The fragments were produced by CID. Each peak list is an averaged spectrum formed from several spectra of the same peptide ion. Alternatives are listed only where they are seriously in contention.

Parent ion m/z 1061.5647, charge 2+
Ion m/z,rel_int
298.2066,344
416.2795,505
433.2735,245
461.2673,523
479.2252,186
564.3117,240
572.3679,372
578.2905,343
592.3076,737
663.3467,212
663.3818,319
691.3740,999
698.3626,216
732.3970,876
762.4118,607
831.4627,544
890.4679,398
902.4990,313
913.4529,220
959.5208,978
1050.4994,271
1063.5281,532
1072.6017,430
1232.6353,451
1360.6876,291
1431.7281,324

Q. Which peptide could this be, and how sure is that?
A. ALLYMVAQC[+57.0215]LGAVC[+57.0215]GVGLVK 0.99

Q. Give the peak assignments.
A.
298.2066	b3
416.2795	y4
433.2735	a4
461.2673	b4
564.3117	a5
572.3679	y6
592.3076	b5
663.3818	a6
691.3740	b6
732.3970	y7
762.4118	b7
831.4627	y8
890.4679	b8
902.4990	y9
959.5208	y10
1050.4994	b9
1072.6017	y11
1232.6353	y12
1360.6876	y13
1431.7281	y14

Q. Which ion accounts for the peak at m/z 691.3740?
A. You are looking at b6 at m/z 691.3740, which corresponds to the first 6 residues (ALLYMV), charge 1+.

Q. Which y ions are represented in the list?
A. y4, y6, y7, y8, y9, y10, y11, y12, y13 and y14.

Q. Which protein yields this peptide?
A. Aquaporin PIP2-2 (PIP2-2, Q9ATM8), residues 132 to 151.